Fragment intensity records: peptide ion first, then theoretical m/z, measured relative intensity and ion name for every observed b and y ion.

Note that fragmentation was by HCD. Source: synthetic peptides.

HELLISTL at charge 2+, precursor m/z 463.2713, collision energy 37
132.102 42 y1
233.150 27 y2
267.109 82 b2
320.182 1 y3
380.193 93 b3
493.277 100 b4
606.361 13 b5
693.393 2 b6

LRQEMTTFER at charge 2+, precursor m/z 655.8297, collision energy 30
175.119 100 y1
270.192 27 b2
527.294 34 b4
552.278 10 y4
599.288 13 y9^2
653.325 9 y5
784.366 47 y6
860.429 26 b7
913.408 35 y7
1007.498 15 b8
1041.467 81 y8
1136.541 69 b9

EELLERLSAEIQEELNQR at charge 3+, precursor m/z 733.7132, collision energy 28
175.119 12 y1
259.092 32 b2
265.656 3 y4^2
303.178 13 y2
372.177 16 b3
417.220 36 y3
458.728 11 y7^2
485.261 3 b4
485.764 3 b8^2
515.270 9 y8^2
530.305 42 y4
585.804 26 b10^2
642.346 7 b11^2
659.347 60 y5
706.375 6 b12^2
770.404 10 b6
770.896 8 b13^2
788.390 100 y6
793.418 8 y13^2
857.940 22 y14^2
883.488 7 b7
914.482 27 y15^2
916.448 88 y7
970.520 15 b8
971.024 34 y16^2
1029.532 18 y8
1035.545 3 y17^2
1041.557 17 b9
1158.575 3 y9
1170.600 59 b10
1229.612 4 y10
1283.684 26 b11
1411.743 4 b12

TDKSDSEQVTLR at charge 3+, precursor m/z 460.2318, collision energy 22
175.119 7 y1
195.129 3 y3^2
217.082 12 b2
244.663 8 y4^2
274.122 1 b5^2
288.203 12 y2
308.692 13 y5^2
317.638 5 b6^2
373.214 1 y6^2
382.159 31 b7^2
389.251 100 y3
416.730 1 y7^2
446.188 51 b8^2
488.319 96 y4
495.722 8 b9^2
546.246 3 b10^2
547.236 13 b5
581.807 11 y10^2
616.378 47 y5
634.268 17 b6
639.320 8 y11^2
745.420 1 y6
763.310 29 b7
832.452 1 y7
891.369 30 b8
990.437 1 b9

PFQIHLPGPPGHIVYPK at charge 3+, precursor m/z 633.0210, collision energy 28
147.113 9 y1
244.166 50 y2
245.128 17 b2
312.169 28 b5^2
368.711 19 b6^2
373.187 39 b3
378.724 4 y6^2
407.229 19 y3
407.235 19 y7^2
417.237 1 b7^2
445.748 23 b8^2
455.761 5 y8^2
486.271 18 b4
494.274 7 b9^2
504.287 60 y9^2
506.297 7 y4
532.798 11 y10^2
571.311 1 b11^2
581.324 100 y11^2
619.381 6 y5
623.330 41 b5
637.866 16 y12^2
639.841 21 b12^2
696.383 15 b13^2
706.396 13 y13^2
736.414 54 b6
745.917 19 b14^2
756.440 8 y6
762.938 7 y14^2
813.462 13 y7
826.967 11 y15^2
827.449 23 b15^2
890.488 25 b8
900.501 15 y16^2
910.515 41 y8
1007.567 11 y9
1064.589 11 y10
1141.615 2 b11
1161.641 52 y11
1274.726 1 y12

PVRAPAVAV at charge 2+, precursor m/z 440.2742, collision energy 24
118.086 22 y1
189.123 58 y2
197.128 1 b2
261.163 1 b5^2
288.192 2 y3
296.682 9 b6^2
346.216 48 b7^2
353.230 1 b3
359.229 1 y4
381.735 69 b8^2
424.267 2 b4
456.282 1 y5
521.319 1 b5
527.319 1 y6
592.357 31 b6
683.420 3 y7
691.425 100 b7
762.462 43 b8
782.488 1 y8